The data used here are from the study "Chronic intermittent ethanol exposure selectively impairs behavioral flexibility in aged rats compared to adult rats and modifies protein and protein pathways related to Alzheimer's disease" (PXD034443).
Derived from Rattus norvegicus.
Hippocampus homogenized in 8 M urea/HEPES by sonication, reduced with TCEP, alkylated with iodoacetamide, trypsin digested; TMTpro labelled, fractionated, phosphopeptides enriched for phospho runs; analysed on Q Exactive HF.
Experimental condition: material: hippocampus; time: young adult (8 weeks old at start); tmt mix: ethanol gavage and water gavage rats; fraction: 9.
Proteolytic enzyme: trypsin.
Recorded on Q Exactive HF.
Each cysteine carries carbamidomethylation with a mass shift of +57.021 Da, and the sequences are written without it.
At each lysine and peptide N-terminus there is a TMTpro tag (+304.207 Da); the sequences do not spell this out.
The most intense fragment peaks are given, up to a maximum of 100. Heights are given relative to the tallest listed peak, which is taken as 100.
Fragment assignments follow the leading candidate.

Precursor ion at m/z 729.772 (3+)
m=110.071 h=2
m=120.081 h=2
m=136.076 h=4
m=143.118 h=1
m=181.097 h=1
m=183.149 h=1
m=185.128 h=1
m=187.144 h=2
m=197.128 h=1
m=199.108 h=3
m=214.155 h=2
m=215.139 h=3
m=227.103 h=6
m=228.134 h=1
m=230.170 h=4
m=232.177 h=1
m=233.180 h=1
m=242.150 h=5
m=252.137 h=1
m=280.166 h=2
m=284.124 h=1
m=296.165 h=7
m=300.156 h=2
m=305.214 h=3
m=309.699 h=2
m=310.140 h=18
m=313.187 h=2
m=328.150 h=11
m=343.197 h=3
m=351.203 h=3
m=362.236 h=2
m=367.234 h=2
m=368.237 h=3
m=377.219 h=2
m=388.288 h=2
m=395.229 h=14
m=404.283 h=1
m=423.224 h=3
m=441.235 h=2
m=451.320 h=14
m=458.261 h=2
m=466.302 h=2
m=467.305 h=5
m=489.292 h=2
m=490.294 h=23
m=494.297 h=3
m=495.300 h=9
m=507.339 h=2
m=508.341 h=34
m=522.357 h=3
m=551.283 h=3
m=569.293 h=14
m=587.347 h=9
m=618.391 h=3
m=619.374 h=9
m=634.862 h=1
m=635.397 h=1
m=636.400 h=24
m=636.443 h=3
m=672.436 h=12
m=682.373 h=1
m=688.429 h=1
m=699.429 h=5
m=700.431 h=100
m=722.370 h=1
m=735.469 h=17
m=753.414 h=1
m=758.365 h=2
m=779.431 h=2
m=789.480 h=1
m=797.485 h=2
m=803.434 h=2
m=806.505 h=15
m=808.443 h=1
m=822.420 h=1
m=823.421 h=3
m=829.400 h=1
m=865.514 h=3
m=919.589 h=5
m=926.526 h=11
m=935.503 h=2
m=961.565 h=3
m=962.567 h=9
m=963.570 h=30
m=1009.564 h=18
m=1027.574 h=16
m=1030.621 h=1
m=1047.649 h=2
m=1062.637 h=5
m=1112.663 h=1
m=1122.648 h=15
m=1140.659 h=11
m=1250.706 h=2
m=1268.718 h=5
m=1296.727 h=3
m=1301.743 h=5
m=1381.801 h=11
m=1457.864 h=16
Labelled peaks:
| m/z | ion |
|---|---|
| 451.320 | y1 +K |
| 508.341 | y2 +G |
| 636.400 | y3 +Q |
| 735.469 | y4 +V |
| 368.237 | y4^2+ |
| 806.505 | y5 +A |
| 919.589 | y6 +L |
| 1047.649 | y7 +Q |
| 362.236 | b1 +G |
| 490.294 | b2 +Q |
| 587.347 | b3 +P |
| 700.431 | b4 +L |
| 797.485 | b5 +P |
| 926.526 | b6 +E |
| 1027.574 | b7 +T |
| 1140.659 | b8 +L |
| 1268.718 | b9 +Q |
| 1381.801 | b10 +L |
| 618.391 | y3-H2O |
| 619.374 | y3-NH3 |
| 789.480 | y5-NH3 |
| 1030.621 | y7-NH3 |
| 1009.564 | b7-H2O |
| 1122.648 | b8-H2O |
| 1250.706 | b9-H2O |
| 672.436 | a4 |
| 1112.663 | a8 |
| 185.128 | internal LA |
| 187.144 | internal TL-CO |
| 197.128 | internal TL-H2O |
| 199.108 | internal PE-CO |
| 214.155 | internal LQ-CO |
| 215.139 | internal TL |
| 227.103 | internal PE |
| 228.134 | internal VQ |
| 242.150 | internal LQ |
| 310.140 | internal PET-H2O |
| 313.187 | internal QLA |
| 328.150 | internal PET |
| 343.197 | internal TLQ |
| 441.235 | internal LPET |
| 569.293 | internal PETLQ |
| 682.373 | internal PETLQL |
| 305.214 | tag ion |
What it could be:
* GQPLPETLQLAVQGK, probability 99%
Modifications: only the fixed ones | Chemical formula: C86[13C]14H169N21[15N]4O28 | Monoisotopic mass: 2186.2920 Da | Share of listed intensity explained: 70% | Bonds covered: 14 of 14 | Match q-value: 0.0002 | Organism: Rattus norvegicus | Measured neutral mass: 2186.294 Da